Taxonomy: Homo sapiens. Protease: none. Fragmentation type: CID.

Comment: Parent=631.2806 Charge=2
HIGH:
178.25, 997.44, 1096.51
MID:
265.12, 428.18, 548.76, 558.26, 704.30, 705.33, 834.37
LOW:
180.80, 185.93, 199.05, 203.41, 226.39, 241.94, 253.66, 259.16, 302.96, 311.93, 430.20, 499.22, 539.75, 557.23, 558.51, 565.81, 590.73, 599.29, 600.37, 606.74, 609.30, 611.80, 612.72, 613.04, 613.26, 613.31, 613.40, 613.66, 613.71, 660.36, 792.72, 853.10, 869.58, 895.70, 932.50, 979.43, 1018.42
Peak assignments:
y2 +VM[Oxidation] 265.12
y3 +Y 428.18
y4 +E 557.23
y5 +F 704.30
y8 +ADQ 1018.42
b4 430.20
b5 +Q 558.26
b6 +F 705.33
b7 +E 834.37
b8 +Y 997.44
b8++ 499.22
b9 +V 1096.51
b9++ 548.76
b8-H2O 979.43
b9-H2O++ 539.75
Best match: SRADQFEYVM[Oxidation] (prob. 0.99)
Modified residues: oxidation on M10
Molecular formula: C54H80N14O19S
Calculated monoisotopic mass: 1260.5445 Da
Mass error: +1.7 ppm
Cleavages seen: 7 of 9
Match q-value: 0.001
Protein match: DNA-directed RNA polymerases I, II, and III subunit RPABC3 (POLR2H, P52434)
Measured neutral mass: 1260.547 Da
Order taken from the database: S1-R2, A3-D4